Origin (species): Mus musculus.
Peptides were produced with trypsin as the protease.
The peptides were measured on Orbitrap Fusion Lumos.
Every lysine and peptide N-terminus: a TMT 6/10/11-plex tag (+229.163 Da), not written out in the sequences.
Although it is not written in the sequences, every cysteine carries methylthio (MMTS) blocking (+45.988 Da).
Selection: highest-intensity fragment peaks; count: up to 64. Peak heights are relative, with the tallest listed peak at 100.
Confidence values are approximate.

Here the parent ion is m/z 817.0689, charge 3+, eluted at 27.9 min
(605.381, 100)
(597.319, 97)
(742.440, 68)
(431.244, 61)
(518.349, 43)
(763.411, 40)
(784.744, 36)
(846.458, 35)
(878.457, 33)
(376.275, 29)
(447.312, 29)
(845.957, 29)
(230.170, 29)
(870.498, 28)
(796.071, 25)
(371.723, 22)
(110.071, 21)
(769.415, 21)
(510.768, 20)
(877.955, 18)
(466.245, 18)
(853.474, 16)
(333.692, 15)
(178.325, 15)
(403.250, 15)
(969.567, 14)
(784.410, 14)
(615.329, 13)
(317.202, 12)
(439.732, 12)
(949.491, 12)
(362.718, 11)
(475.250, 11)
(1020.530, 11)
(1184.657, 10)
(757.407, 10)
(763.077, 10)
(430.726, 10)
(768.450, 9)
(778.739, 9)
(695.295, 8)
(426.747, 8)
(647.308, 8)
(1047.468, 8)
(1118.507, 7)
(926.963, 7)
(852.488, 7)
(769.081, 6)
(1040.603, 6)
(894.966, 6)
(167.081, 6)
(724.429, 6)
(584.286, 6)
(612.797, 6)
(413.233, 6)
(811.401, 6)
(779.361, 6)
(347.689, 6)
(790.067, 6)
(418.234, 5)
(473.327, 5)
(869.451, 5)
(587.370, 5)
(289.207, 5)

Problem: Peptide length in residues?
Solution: A total of 20 residues.

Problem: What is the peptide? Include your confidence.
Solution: SNPS[+79.9663]PPSAAM[+15.9949]GSAVQHSAAK
Probability: 95%
Alternative assignments: none found

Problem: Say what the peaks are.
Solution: {"376.275": "y1", "447.312": "y2", "518.349": "y3", "605.381": "y4", "742.440": "y5", "371.723": "y5 2+", "870.498": "y6", "969.567": "y7", "1040.603": "y8", "1184.657": "y10", "877.955": "y16 2+", "317.202": "b1", "431.244": "b2", "695.295": "b4", "1047.468": "b8", "1118.507": "b9", "587.370": "y4-H2O", "724.429": "y5-H2O", "362.718": "y5-H2O 2+", "852.488": "y6-H2O", "853.474": "y6-NH3", "426.747": "y6-H2O 2+", "845.957": "y16-CH4SO 2+", "413.233": "b2-H2O", "597.319": "b4-H3PO4", "878.457": "b7-H3PO4", "949.491": "b8-H3PO4", "1020.530": "b9-H3PO4", "289.207": "a1", "403.250": "a2", "784.410": "precursor-H3PO4 3+", "811.401": "precursor-NH3 3+", "110.071": "immonium H", "230.170": "intact tag", "784.744": "precursor-H3PO4 3+ 13C", "846.458": "y16-CH4SO 2+ 13C"}

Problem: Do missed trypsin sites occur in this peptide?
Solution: No.